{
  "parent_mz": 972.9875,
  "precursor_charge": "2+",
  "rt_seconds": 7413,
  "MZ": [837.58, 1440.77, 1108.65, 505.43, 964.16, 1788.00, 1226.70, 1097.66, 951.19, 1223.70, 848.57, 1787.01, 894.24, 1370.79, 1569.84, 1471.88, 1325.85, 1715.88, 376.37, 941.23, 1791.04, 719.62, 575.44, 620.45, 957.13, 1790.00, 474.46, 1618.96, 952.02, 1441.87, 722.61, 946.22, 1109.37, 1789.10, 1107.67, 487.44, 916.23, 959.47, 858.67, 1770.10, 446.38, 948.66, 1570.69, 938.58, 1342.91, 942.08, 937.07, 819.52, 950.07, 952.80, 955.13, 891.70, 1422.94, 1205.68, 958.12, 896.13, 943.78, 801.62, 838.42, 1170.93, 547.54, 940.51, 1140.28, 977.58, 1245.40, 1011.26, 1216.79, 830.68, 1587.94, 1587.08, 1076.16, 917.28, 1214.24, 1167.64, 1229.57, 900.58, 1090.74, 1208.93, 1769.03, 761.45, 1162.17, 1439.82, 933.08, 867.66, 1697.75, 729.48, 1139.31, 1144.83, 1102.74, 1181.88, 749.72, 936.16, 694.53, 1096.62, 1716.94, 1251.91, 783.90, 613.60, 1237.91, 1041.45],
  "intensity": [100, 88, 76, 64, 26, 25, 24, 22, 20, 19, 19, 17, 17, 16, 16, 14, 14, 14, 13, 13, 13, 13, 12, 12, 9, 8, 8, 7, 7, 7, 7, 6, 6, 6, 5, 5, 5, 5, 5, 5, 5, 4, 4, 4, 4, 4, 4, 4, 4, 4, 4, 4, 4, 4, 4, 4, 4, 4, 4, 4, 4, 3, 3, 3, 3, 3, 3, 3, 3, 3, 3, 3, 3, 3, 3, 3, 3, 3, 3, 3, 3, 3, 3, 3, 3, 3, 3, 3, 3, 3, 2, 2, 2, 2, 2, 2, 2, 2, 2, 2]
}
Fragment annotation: [(376.37, "y1"), (505.43, "y2"), (620.45, "y3"), (719.62, "y4"), (848.57, "y5"), (977.58, "y6"), (1108.65, "y7"), (1223.70, "y8"), (1370.79, "y9"), (1471.88, "y10"), (1618.96, "y11"), (474.46, "b2"), (575.44, "b3"), (722.61, "b4"), (837.58, "b5"), (1097.66, "b7"), (1226.70, "b8"), (1325.85, "b9"), (1440.77, "b10"), (1569.84, "b11"), (487.44, "y2-H2O"), (1090.74, "y7-H2O"), (1205.68, "y8-H2O"), (819.52, "b5-H2O"), (446.38, "a2"), (547.54, "a3"), (694.53, "a4"), (964.16, "prec-H2O 2+"), (838.42, "b5 13C"), (1441.87, "b10 13C"), (1570.69, "b11 13C")]
First choice: [TMT6plex]-PFTFDMEEVDEK[TMT6plex]
Certainty: very high
Mods: a TMT 6/10/11-plex tag on the N-terminus and a TMT 6/10/11-plex tag on K12; Chemical formula: C82[13C]8H135N15[15N]2O28S; Monoisotopic mass: 1943.9592 Da; Intensity explained: 64%; Measured neutral mass: 1943.960 Da; Stretches of unproven order: none

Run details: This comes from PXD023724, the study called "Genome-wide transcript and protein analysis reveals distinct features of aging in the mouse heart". Sample: Mus musculus. Sample details: strain: Diversity Outbred; material: heart; mixed in run: 10 mice of ages 6, 12 and 18 months, both sexes. Protein digestion was performed with trypsin. The spectra come from Orbitrap Fusion, and fragmentation was by CID. Fragment masses are of low resolution, good to about 0.5 m/z.